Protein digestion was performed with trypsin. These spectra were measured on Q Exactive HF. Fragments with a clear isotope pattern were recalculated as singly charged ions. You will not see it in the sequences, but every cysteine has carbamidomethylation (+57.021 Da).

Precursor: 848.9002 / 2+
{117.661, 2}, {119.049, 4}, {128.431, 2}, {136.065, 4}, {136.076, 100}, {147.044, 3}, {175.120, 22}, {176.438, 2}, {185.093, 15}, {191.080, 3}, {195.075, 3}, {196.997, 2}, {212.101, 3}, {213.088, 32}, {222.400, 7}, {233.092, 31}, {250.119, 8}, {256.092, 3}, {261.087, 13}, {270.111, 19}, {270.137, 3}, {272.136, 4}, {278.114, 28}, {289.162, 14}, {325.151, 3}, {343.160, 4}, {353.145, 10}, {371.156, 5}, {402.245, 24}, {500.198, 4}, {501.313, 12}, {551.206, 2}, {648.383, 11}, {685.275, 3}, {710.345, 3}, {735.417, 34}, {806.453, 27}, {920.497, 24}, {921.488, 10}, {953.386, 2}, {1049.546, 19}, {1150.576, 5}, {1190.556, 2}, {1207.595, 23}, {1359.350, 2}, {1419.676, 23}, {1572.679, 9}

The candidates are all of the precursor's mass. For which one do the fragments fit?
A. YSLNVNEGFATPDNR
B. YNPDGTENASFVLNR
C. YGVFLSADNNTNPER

Which one? B, YNPDGTENASFVLNR.

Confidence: very strong
Matched peaks: immonium Y (136.08); y1 (175.12); PD-CO internal (185.09); NP internal (212.10); PD internal (213.09); a2 (250.12); b2-NH3 (261.09); PDG internal (270.11); y2-NH3 (272.14); b2 (278.11); y2 (289.16); PDGT internal (371.16); y3 (402.25); PDGTE internal (500.20); y4 (501.31); y5 (648.38); y13++ (710.35); y6 (735.42); y7 (806.45); y8 (920.50); y9 (1049.55); y10 (1150.58); y11 (1207.60); y13 (1419.68)